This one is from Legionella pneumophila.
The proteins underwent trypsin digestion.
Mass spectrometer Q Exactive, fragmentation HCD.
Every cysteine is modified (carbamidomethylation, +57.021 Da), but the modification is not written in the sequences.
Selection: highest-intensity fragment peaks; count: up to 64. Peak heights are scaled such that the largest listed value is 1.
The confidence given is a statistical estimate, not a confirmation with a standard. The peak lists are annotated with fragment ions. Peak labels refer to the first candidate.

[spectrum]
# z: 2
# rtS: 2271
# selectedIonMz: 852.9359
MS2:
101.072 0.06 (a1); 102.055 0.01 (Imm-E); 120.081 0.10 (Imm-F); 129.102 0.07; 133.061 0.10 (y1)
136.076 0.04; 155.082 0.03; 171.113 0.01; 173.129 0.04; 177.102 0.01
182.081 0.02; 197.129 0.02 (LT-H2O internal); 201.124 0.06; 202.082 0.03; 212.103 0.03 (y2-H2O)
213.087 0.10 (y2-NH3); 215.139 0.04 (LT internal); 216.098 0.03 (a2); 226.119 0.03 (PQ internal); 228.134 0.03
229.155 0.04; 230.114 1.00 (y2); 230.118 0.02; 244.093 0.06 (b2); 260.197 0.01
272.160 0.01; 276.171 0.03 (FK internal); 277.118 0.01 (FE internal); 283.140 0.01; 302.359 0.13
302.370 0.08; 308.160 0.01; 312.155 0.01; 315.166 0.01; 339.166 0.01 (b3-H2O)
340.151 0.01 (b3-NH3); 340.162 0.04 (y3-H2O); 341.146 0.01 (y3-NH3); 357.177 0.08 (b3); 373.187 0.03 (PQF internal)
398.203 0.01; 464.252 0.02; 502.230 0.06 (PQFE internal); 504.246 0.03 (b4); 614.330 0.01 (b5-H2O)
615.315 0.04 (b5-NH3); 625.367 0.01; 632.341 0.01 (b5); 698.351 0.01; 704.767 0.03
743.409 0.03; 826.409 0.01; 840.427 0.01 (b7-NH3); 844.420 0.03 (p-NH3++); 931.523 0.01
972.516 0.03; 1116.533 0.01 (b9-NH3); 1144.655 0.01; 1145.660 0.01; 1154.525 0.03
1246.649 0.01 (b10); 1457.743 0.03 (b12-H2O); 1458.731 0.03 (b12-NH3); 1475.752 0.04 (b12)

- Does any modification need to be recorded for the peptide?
  No, none.

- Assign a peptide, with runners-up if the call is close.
  QDIFKPQFELTQPN
Estimated confidence: 0.99
Next best: none

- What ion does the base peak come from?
  m/z: 230.114 | Ion: y2 | Description: the last 2 residues (PN), charge 1+

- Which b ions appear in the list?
  b2, b3, b4, b5, b10 and b12.